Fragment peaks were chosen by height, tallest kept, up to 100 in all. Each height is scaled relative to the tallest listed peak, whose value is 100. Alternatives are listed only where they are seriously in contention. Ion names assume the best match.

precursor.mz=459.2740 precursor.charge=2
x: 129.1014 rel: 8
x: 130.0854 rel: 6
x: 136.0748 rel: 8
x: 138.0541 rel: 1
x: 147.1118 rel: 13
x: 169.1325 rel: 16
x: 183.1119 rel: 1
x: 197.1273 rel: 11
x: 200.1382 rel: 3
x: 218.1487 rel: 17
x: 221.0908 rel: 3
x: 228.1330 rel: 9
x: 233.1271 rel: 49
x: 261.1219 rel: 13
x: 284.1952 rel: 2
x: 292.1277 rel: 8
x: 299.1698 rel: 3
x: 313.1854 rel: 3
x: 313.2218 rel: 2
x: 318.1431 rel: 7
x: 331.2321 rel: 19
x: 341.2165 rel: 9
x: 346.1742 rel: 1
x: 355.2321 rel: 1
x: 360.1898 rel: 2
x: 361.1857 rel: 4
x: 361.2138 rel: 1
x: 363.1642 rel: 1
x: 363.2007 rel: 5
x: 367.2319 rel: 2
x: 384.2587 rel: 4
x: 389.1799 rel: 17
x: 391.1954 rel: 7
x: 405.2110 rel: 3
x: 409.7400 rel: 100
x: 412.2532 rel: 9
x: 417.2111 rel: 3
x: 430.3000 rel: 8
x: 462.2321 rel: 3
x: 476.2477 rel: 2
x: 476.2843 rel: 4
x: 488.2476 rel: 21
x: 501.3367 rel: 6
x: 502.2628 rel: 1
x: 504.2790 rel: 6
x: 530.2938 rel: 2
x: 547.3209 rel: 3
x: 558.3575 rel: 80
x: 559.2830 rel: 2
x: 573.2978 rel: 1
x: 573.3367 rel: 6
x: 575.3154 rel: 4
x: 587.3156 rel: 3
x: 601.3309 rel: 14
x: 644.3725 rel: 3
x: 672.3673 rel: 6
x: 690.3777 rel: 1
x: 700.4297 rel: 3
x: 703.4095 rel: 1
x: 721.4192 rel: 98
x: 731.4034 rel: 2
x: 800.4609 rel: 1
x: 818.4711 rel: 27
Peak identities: 409.7400 y8(2+); 721.4192 y7; 558.3575 y6; 233.1271 PY-CO internal; 818.4711 y8; 488.2476 b5; 331.2321 y3; 389.1799 PYGA internal; 218.1487 y2; 169.1325 a2; 601.3309 PYGAVL internal; 147.1118 y1; 261.1219 PY internal; 197.1273 b2; 341.2165 GAVL internal; 228.1330 GAV internal; 292.1277 YGA internal; 129.1014 y1-H2O; 430.3000 y4; 136.0748 imm(Y); 318.1431 PYG internal; 391.1954 YGAV internal; 130.0854 y1-NH3; 501.3367 y5; 200.1382 y2-H2O; 587.3156 b6; 417.2111 b4; 221.0908 YG internal; 284.1952 AVL internal; 313.2218 y3-H2O; 360.1898 b3; 361.2138 y7(2+); 355.2321 AVLA internal
Peptide candidates: {"VPYGAVLAK": "almost certain, 99%"}
Modifications: none; Calculated monoisotopic mass: 916.5382 Da; Matched intensity: 87%; Cleavages seen: 8 of 8; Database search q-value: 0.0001; Neutral mass: 916.533 Da; Stretches of unproven order: none

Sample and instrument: Proteins were digested with trypsin. Acquired on Orbitrap Fusion Lumos with HCD.